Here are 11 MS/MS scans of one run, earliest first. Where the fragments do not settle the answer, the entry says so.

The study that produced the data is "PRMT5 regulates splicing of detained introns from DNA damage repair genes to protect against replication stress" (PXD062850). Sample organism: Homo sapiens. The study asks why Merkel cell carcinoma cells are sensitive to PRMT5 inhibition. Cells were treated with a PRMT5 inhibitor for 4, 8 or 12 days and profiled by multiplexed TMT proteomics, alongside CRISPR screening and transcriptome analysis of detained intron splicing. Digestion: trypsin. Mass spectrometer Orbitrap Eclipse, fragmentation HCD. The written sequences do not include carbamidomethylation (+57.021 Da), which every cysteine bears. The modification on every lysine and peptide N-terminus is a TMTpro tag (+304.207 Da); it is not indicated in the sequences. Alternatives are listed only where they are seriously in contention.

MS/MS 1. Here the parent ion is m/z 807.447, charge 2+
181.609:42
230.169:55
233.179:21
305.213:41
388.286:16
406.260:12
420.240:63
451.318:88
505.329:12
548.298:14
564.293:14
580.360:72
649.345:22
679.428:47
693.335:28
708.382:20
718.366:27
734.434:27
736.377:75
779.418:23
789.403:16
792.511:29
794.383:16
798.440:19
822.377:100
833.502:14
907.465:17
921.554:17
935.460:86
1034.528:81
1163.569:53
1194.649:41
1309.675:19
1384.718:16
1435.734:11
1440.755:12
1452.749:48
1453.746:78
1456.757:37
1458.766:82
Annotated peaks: y1 451.318, y2 580.360, y3 679.428, y4 792.511, y5 921.554, y8 1194.649, b1 420.240, b3 564.293, b4 693.335, b5 822.377, b6 935.460, b7 1034.528, b8 1163.569, a5 794.383, a6 907.465, precursor-H2O^2 798.440, cleaved tag 305.213
Plausible peptides:
- N[Deamidated]GSEELVEK | 99%

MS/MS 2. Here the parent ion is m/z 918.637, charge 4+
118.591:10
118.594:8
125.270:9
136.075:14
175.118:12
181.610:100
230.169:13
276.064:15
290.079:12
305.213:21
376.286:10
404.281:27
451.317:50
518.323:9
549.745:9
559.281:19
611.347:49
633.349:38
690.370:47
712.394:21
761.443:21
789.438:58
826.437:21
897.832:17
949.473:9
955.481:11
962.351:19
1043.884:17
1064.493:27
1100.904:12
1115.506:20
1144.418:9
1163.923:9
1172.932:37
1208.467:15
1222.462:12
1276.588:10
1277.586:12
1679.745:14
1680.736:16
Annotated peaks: y1 451.317, y2 611.347, y3 712.394, y4 826.437, y5 955.481, y6 1115.506, b1 404.281, b2 518.323, b3 633.349, b4 690.370, b5 789.438, b6 949.473, b7 1064.493, y6-NH3^2 549.745, a1 376.286, a5 761.443, int(CD) 276.064, int(CE) 290.079, imm Y 136.075, cleaved tag 305.213
Plausible peptides:
- VNDGVCDCCDGTDEYNSGVICENTCK with a sodium ion in place of a proton (+21.982 Da) (unlocalised) | 90%

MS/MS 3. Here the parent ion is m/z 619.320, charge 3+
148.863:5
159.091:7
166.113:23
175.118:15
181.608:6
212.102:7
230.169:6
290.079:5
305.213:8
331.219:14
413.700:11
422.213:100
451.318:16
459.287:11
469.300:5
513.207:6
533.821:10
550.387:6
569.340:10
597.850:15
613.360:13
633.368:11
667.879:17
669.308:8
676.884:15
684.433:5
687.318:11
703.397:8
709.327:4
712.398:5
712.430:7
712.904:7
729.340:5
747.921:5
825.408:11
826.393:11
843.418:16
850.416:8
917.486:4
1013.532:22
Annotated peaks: y1 175.118, y2 331.219, y2^2 166.113, y6 843.418, y6^2 422.213, b2 459.287, b4 613.360, b5 712.430, b7 1013.532, y5-NH3 729.340, y6-H2O 825.408, y6-NH3 826.393, y6-NH3^2 413.700, a5 684.433, int(PN) 212.102, int(WDPN) 513.207, int(PNWDR) 669.308, imm W 159.091, cleaved tag 305.213
Plausible peptides:
- PGPGVWDPNWDRR | 99%

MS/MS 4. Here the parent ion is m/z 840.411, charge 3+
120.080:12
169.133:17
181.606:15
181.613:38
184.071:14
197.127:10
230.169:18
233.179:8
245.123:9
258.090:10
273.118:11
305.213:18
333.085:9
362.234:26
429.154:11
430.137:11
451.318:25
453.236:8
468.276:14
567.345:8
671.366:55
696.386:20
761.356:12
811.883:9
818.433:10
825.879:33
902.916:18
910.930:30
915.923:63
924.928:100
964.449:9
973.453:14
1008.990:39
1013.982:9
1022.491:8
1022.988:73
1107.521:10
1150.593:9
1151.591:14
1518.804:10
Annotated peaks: b1 362.234, b4 671.366, b5 818.433, b8 1107.521, b11^2 761.356, b12^2 825.879, b14^2 924.928, b15^2 973.453, b16^2 1022.988, b14-H2O^2 915.923, b15-H2O^2 964.449, b16-H2O^2 1013.982, int(PV-CO) 169.133, int(PV) 197.127, int(GSGA) 273.118, imm F 120.080, cleaved tag 305.213
Plausible peptides:
- GPPDFSSDEEREPTPVLGSGAA | 90%

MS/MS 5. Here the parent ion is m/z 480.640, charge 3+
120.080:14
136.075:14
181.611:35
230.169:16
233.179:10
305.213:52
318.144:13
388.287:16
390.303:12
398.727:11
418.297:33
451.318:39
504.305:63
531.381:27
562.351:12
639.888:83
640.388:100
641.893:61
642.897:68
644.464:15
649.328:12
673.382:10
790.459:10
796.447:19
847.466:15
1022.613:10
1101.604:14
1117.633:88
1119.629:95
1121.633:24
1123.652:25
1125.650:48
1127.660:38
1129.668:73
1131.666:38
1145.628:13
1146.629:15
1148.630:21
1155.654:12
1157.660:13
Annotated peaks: y1 451.318, y4 796.447, y4^2 398.727, y6 1022.613, b1 418.297, b2 531.381, b3 644.464, a1 390.303, cleaved tag 305.213
Plausible peptides:
- IILPPEK with a sodium ion in place of a proton (+21.982 Da); the site is not settled | 40%
- another sequence or form | 60%

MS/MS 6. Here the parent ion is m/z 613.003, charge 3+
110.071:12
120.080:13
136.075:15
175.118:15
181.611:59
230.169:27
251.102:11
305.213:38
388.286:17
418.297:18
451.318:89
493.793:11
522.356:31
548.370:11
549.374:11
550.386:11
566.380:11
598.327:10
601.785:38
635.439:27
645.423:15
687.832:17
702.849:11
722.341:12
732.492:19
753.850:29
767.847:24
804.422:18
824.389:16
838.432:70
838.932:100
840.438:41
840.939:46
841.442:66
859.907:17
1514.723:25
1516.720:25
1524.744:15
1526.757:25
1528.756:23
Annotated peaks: y1 451.318, y3 635.439, y6^2 493.793, cleaved tag 305.213
Plausible peptides:
- CTVGEITDALK and a sodium ion in place of a proton (+21.982 Da), position not fixed by the fragments | 25%
- SYSQSSALLQHRR | 5%
- another sequence or form | 70%
More than one peptide fits the precursor and some of the fragments.

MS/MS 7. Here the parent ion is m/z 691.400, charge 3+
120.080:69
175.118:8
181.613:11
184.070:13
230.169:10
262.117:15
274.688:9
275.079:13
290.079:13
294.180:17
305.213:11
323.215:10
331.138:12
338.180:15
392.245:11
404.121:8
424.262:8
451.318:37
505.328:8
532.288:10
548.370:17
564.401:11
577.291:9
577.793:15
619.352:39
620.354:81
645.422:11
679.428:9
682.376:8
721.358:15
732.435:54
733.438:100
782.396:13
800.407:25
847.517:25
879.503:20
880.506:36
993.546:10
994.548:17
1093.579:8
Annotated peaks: y1 451.318, y2 564.401, y3 679.428, y5 847.517, y5^2 424.262, b5 800.407, y4-NH3 733.438, b5-H2O 782.396, b8-H2O 1093.579, imm F 120.080, cleaved tag 305.213
Plausible peptides:
- FSSSSPLTLPADLK with an M+1 precursor | 80%
- another sequence or form | 20%

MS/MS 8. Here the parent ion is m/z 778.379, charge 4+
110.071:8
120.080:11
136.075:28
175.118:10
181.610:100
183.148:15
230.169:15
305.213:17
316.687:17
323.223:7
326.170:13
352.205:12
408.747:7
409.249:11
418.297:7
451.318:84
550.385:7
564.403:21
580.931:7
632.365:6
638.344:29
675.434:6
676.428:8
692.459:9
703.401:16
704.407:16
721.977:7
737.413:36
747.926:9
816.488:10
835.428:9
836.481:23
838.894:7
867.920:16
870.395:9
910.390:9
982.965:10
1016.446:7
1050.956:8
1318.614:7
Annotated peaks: y1 451.318, y2 564.403, y3 692.459, y11^2 867.920, y13^2 982.965, b3 638.344, b4 737.413, b5 836.481, y3-NH3 675.434, imm F 120.080, imm Y 136.075, cleaved tag 305.213
Plausible peptides:
- GFEVVYM[Oxidation]TEPIDEYCVQQLK and a calcium ion in place of two protons (+37.947 Da), position not fixed by the fragments | 40%
- another sequence or form | 60%

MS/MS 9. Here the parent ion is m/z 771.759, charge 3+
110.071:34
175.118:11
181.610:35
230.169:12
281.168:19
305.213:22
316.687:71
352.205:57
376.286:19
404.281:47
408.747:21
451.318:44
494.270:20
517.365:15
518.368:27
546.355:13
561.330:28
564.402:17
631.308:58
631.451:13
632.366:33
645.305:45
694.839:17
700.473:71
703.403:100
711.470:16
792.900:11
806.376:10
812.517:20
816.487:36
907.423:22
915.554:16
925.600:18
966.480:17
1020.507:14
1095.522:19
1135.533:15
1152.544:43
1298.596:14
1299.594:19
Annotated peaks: y1 451.318, y2 564.402, y3 711.470, y4 812.517, y5 925.600, b3 546.355, b6 966.480, b7 1095.522, b8 1152.544, b9^2 645.305, b10^2 694.839, b12-H2O^2 792.900, imm H 110.071, cleaved tag 305.213
Plausible peptides:
- GLASW[Dioxidation]DEGHVLTFLK | 85%
- another sequence or form | 15%

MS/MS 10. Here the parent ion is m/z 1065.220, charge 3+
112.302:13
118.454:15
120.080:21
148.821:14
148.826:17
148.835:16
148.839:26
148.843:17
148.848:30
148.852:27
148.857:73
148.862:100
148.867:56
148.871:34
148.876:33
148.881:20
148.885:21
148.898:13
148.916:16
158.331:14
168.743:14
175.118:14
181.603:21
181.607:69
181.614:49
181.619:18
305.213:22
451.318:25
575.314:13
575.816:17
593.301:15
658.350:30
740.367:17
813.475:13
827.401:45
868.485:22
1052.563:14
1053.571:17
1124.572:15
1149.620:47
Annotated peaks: y1 175.118, y6 658.350, y8 868.485, y10 1052.563, y11 1149.620, y11^2 575.314, b2 593.301, b3 740.367, b4 827.401, b7 1124.572, imm F 120.080, cleaved tag 305.213, y11^2 13C 575.816, y10 13C 1053.571
Plausible peptides:
- QCFSPSLQSFVSSNGLPPSPIPSPTTR with an M+1 precursor | 80%
- QCFSPSLQSFVSSN[Deamidated]GLPPSPIPSPTTR | 5%
Either deamidation, or the instrument picked a heavier isotope.

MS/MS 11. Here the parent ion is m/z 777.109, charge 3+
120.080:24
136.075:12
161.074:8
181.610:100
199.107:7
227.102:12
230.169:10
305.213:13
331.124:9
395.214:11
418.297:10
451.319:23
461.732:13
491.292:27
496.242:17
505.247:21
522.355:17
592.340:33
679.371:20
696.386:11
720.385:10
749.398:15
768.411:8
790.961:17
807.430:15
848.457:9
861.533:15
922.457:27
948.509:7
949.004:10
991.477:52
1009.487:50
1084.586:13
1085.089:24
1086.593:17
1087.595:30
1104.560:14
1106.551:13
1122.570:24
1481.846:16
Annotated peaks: y1 451.319, y10 1481.846, y11^2 790.961, b4 749.398, cleaved tag 305.213
Plausible peptides:
- SELDVPVEILNITEK + a sodium ion in place of a proton (+21.982 Da) (site open) | 40%
- another sequence or form | 60%